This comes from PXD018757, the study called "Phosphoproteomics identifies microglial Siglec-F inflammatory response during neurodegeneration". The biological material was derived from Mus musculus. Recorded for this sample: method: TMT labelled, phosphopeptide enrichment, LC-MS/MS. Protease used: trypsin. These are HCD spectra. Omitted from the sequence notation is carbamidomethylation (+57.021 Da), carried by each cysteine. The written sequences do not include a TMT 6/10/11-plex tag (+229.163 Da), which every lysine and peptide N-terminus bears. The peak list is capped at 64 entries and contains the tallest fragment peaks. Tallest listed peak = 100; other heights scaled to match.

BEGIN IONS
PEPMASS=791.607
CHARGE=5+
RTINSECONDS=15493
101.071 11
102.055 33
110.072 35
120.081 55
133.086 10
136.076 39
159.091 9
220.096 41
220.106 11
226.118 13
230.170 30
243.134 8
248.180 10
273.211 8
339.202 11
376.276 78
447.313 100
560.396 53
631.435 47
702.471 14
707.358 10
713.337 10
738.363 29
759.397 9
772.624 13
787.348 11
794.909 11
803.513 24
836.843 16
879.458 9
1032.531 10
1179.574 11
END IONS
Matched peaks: none
Peptide candidates: unidentified
Neutral mass: 3952.999 Da